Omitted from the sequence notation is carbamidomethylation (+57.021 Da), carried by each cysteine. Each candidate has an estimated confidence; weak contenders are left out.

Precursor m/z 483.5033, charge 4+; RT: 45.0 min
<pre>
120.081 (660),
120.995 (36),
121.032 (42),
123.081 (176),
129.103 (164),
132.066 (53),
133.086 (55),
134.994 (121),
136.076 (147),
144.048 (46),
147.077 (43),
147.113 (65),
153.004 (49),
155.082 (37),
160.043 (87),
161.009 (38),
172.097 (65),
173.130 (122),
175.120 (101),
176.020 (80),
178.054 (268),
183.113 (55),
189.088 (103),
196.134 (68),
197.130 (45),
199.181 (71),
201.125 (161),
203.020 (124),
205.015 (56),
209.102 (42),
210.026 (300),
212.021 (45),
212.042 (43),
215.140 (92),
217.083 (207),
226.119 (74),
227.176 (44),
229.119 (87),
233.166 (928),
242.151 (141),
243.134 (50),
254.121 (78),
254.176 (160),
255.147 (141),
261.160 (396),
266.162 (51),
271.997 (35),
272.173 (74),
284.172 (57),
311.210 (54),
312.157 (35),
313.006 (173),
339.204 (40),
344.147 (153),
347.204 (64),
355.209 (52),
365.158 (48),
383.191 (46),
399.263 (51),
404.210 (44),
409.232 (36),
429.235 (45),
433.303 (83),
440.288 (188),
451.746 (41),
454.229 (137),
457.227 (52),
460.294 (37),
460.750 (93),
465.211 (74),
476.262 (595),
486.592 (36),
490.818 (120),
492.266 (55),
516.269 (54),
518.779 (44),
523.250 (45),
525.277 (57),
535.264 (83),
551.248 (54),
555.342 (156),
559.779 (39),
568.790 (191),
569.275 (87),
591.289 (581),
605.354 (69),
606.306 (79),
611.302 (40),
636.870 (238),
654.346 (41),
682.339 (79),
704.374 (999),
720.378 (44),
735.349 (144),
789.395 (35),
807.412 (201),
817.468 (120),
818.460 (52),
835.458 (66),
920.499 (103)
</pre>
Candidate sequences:
#1 LDDLPGALSELSDLHAHK: high, 90%
Modified residues: none
Molecular formula: C84H135N23O29
Calculated mass: 1929.9796 Da
Bond coverage: 15 of 17
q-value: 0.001
Organism: Bos taurus
Cleavage: one end was not made by the enzyme
Order not shown by the fragments: L1-D2, P5-G6
Assigned peaks:
807.41 → y7
568.79 → y10++
129.10 → y1-H2O
201.13 → a2
344.15 → b3
920.50 → y8
460.75 → y8++
229.12 → b2
682.34 → b7
605.35 → y5
147.11 → y1
284.17 → y2
525.28 → y9++
492.27 → y4
516.27 → y9-H2O++
457.23 → b4
355.21 → y3
266.16 → y2-H2O
429.24 → a4
404.21 → y7++
720.38 → y6
451.75 → y8-H2O++
654.35 → a7
611.30 → b6
559.78 → y10-H2O++
789.40 → y7-H2O

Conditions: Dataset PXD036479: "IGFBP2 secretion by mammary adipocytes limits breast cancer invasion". Organism(s): Homo sapiens. Experimental condition: material: conditioned medium; extract: GFP-trap immunoprecipitation after DTBP cross-linking. Digestion: trypsin. For these measurements the instrument was Q Exactive HF and fragmentation was done by HCD.